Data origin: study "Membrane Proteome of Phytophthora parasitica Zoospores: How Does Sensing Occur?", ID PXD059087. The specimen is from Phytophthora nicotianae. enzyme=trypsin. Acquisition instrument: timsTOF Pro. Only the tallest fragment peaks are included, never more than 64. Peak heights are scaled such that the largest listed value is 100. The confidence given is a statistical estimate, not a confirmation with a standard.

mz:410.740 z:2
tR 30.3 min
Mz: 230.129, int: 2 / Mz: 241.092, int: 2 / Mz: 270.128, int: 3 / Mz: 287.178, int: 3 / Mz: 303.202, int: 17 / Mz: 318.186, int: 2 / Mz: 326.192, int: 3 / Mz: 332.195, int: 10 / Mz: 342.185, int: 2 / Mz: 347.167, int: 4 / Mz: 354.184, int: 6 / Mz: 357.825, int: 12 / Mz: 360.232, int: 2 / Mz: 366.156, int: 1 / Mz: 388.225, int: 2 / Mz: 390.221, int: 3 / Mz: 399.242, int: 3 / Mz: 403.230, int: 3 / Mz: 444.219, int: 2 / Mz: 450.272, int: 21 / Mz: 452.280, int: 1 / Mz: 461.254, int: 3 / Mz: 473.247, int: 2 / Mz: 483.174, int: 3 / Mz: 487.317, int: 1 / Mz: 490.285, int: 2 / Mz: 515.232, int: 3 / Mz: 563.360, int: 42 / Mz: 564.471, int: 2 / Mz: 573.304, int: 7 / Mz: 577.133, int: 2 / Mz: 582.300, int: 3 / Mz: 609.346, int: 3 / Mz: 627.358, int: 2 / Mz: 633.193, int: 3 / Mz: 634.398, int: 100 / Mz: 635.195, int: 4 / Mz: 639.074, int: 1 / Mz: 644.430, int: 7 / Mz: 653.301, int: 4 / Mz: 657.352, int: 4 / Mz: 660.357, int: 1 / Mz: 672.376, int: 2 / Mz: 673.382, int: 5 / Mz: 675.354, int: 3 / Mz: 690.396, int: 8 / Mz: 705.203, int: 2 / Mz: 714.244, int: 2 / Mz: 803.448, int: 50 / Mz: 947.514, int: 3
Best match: WALFVGK 0.95
Modifications: none
Intensity explained: 51%
Bonds covered: 4 of 6
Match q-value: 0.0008
Residues whose order the peaks leave open: V5-K7
Peak identities: 230.129 a2, 303.202 y3, 332.195 ALF internal, 450.272 y4, 563.360 y5, 634.398 y6